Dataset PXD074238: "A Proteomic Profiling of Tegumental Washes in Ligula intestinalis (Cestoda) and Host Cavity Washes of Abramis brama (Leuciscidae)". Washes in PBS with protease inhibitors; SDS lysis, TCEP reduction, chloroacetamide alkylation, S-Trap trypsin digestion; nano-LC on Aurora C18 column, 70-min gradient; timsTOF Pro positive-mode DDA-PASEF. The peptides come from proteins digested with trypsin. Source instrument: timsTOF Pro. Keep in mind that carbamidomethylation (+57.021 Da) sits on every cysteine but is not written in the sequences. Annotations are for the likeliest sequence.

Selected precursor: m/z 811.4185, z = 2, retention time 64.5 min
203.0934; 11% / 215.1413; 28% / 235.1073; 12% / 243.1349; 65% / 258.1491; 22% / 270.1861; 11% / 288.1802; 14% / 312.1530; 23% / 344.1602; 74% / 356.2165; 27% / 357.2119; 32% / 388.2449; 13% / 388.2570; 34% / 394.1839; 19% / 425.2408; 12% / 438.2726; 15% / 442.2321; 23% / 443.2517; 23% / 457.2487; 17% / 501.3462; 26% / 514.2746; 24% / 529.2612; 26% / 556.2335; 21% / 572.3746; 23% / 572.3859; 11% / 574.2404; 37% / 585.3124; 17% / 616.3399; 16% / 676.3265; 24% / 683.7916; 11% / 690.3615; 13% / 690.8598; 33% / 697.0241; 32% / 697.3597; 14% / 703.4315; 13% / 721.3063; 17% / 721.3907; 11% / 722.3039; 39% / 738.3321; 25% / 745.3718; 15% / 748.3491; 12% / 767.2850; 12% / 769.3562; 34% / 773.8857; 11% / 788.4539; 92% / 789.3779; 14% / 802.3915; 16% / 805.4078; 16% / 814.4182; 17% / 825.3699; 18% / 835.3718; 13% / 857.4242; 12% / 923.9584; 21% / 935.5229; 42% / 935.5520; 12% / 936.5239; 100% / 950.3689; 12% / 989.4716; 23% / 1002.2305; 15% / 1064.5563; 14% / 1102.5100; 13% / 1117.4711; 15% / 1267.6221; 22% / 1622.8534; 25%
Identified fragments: 215.1413 a2; 243.1349 b2; 356.2165 b3; 388.2570 y4; 425.2408 b4-H2O; 443.2517 b4; 501.3462 y5; 572.3746 y6; 690.3615 y13^2+; 788.4539 y8; 935.5229 y9; 1064.5563 y10
Putative peptide: LEISDEFSEAIGALK [very high, 99%]
Chemical formula: C72H116N16O26; Precursor mass error: -1.4 ppm; Intensity explained: 27%; Backbone bonds with an ion: 9 of 14; Residues whose order the peaks leave open: L1-E2, S8-E9, G12-K15